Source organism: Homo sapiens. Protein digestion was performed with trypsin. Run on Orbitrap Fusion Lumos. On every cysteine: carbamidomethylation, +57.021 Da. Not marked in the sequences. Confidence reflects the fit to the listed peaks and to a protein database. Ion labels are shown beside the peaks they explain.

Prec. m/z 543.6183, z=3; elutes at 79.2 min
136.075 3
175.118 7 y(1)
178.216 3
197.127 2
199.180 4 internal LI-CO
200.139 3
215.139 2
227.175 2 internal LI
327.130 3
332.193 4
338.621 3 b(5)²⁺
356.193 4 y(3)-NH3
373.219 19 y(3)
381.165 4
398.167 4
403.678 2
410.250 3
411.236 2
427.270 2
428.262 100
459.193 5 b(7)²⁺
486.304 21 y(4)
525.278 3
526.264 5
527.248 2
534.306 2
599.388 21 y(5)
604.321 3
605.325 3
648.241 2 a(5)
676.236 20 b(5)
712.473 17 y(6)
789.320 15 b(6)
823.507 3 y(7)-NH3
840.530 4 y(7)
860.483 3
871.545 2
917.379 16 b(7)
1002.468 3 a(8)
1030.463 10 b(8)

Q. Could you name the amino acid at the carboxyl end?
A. Arginine (R).

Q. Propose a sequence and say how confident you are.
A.
* CDRDEIQLILPTR	very high, 99%

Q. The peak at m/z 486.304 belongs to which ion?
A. m/z 486.304 is labelled y(4), which refers to the last 4 residues (LPTR), charge 1+.

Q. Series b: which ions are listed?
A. b5, b6, b7 and b8.

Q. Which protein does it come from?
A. Rod cGMP-specific 3',5'-cyclic phosphodiesterase subunit beta (PDE6B, P35913), residues 458 to 470.

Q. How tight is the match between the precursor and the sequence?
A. We calculate m/z 543.6190, so the error is -1.3 ppm.